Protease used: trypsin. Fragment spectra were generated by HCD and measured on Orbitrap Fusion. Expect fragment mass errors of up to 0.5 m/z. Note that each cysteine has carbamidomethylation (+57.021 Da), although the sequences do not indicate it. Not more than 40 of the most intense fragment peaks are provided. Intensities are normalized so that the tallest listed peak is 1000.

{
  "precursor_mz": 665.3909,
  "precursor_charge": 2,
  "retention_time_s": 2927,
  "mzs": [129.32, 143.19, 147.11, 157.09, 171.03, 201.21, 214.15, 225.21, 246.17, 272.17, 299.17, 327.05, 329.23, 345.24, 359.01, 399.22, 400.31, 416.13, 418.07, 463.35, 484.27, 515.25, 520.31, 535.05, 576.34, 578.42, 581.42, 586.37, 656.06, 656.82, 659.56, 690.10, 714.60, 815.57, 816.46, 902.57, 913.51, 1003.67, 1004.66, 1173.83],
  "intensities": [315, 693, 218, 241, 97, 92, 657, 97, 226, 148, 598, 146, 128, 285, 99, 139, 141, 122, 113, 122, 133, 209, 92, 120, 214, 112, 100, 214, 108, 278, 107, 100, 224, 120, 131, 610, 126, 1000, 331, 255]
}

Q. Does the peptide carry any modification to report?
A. The answer is no.

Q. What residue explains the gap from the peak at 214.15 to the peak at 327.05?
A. Observed difference: 112.90. Matching residue: leucine or isoleucine (L/I). Residue mass: 113.08.

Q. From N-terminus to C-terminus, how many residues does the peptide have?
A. Residue count: 14.

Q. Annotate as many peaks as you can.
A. [(147.11, "y1"), (246.17, "y2"), (345.24, "y3"), (416.13, "y4"), (586.37, "y6"), (815.57, "y8"), (902.57, "y9"), (1003.67, "y10"), (157.09, "b2"), (214.15, "b3"), (327.05, "b4"), (578.42, "y12-H2O++"), (299.17, "a4"), (400.31, "a5"), (399.22, "y4-NH3 or y8-H2O++"), (515.25, "b6 or y5"), (1004.66, "y10 isotope")]

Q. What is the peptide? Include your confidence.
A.
- GVGITSTQAVAVVK (0.99)